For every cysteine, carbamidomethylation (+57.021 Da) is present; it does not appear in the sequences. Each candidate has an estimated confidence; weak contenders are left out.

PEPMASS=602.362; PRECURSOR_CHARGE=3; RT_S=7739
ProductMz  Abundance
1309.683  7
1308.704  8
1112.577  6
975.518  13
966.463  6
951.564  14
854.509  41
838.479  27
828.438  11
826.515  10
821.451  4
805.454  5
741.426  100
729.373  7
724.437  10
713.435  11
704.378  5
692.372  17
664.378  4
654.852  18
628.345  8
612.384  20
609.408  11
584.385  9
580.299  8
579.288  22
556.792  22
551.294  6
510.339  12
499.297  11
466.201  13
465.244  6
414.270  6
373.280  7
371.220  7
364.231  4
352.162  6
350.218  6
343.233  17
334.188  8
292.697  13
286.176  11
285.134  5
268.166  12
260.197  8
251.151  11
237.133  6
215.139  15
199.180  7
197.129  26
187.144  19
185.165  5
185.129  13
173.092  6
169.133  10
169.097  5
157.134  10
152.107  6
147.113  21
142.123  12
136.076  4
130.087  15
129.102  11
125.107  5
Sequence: IARGTIEILNDVHLIK
Estimated probability: 99%
Mods: none
Molecular formula: C81H141N23O23
Calculated monoisotopic mass: 1804.0571 Da
Matched intensity: 61%
Bond coverage: 12 of 15
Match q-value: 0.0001
From protein: Large ribosomal subunit protein uL10 (rplp-0, Q93572)
Residues: 147-162
Taxon: Caenorhabditis elegans
Stretches of unproven order: I1-A2, R3-T5
Fragment matches:
mz,ion
129.102,y_1-H2O
130.087,y_1-NH3
147.113,y_1
157.134,a_2
185.129,b_2
187.144,y_3++
197.129,internal TI-H2O
215.139,internal TI
237.133,internal VH
251.151,internal HL
260.197,y_2
350.218,internal VHL
352.162,internal DVH
371.220,b_7++
373.280,y_3
465.244,internal DVHL
466.201,internal NDVH
499.297,b_5
510.339,y_4
584.385,a_6
609.408,y_5
612.384,b_6
713.435,a_7
724.437,y_6
741.426,b_7
821.451,y_7-NH3
826.515,a_8
838.479,y_7
854.509,b_8
951.564,y_8

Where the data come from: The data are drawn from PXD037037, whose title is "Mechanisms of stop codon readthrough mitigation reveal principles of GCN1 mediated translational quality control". The study's record names Caenorhabditis elegans and Homo sapiens. The proteins were cleaved with trypsin. Fragment spectra were generated by HCD and measured on Q Exactive HF.